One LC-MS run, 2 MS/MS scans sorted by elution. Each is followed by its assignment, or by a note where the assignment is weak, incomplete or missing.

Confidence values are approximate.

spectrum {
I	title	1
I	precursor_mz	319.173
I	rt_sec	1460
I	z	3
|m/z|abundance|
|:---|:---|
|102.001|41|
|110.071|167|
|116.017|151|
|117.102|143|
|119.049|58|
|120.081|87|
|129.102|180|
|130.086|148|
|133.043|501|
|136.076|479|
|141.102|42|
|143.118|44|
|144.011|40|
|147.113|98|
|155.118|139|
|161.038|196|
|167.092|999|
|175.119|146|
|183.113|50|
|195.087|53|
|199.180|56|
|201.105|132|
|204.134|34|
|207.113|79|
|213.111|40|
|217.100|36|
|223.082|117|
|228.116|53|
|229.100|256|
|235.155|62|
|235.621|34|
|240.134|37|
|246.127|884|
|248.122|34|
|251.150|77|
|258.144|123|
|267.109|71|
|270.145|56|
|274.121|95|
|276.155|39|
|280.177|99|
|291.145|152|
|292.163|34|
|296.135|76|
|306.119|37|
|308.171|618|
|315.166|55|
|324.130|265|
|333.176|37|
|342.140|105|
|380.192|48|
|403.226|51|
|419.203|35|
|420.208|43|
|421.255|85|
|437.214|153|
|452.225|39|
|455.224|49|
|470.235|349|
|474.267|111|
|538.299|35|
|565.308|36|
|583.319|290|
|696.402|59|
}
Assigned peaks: immonium H 110.071, y1-H2O 129.102, y1-NH3 130.086, immonium C(cam) 133.043, y1 147.113, y3^2 235.621, y2-H2O 258.144, y2 276.155, y4^2 292.163, y6-NH3^2 420.208, y3-H2O 452.225, y3 470.235, y4-H2O 565.308, y4 583.319, y5 696.402
Best match: VC[Carbamidomethyl]LLH[Carbamidomethyl]EK - 70%; VC[Carbamidomethyl]LLHE[Carbamidomethyl]K - 5%; other - 25%
Positional isomers that this scan does not fully resolve.

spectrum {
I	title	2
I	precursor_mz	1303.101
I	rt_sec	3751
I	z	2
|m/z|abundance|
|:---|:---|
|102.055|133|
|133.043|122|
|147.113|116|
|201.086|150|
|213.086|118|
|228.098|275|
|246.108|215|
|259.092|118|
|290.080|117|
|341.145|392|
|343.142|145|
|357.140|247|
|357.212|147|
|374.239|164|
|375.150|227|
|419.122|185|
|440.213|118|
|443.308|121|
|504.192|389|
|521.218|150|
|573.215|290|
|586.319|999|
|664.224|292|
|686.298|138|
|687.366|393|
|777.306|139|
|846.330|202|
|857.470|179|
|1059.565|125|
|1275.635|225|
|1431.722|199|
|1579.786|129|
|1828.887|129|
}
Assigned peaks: immonium E 102.055, immonium C(cam) 133.043, y1 147.113, internal-PD 213.086, b2-H2O 228.098, b2 246.108, internal-EE 259.092, internal-EC[Carbamidomethyl] 290.080, internal-PDQ 341.145, b3-H2O 357.140, y3-NH3 357.212, y3 374.239, b3 375.150, internal-EEC[Carbamidomethyl] 419.122, internal-PDQV 440.213, b4 504.192, y5 586.319, b5 664.224, y6 687.366, b6 777.306, b7-H2O 846.330, y8 857.470, y10 1059.565, y12 1275.635, y14 1431.722, y17 1828.887
Best match: [Carbamidomethyl]-STEEC[Carbamidomethyl]LSYFGVSETTGLTPDQVK - 75%; other - 25%

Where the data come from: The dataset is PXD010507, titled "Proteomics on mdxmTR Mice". Derived from Mus musculus. Recorded for this sample: strain: mdxmTR; material: skeletal muscle. Protease for the digest: trypsin. The instrument was Q Exactive.